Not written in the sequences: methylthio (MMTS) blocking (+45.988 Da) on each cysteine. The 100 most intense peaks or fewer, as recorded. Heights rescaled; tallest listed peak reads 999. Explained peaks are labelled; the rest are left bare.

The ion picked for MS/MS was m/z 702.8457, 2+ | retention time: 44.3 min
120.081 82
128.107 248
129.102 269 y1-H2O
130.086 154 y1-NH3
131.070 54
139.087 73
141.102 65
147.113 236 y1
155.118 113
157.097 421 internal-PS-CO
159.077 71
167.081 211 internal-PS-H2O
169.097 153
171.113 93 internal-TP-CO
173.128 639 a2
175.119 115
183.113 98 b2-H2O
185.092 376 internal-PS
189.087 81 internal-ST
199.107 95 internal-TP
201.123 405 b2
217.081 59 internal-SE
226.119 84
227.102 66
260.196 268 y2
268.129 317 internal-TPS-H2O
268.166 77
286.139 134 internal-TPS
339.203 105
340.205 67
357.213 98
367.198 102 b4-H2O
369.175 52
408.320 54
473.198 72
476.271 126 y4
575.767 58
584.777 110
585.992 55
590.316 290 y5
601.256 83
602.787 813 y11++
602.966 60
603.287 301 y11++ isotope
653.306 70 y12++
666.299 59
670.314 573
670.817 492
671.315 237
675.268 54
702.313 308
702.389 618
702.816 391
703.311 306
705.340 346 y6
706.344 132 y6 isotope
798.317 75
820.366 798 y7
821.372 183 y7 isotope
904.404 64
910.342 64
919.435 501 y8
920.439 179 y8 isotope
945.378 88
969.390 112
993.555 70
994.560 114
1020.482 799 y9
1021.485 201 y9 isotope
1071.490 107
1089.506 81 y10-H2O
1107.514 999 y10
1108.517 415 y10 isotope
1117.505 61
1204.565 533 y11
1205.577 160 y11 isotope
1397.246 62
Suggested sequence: VTPSTVDDNSELK - 0.99
PTMs: none; Chemical formula: C58H97N15O25; Mass error: -0.8 ppm; Explained intensity: 65%; Bond coverage: 11 of 12; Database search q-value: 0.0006; Source protein: BEACH domain-containing protein (AXG93_3932s1140, A0A176VHP2); Residues: 241-253; Order taken from the database: S10-E11

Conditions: This sample is of Marchantia polymorpha origin. The proteins had been digested by trypsin. Data were collected with HCD fragmentation on Orbitrap Exploris 480.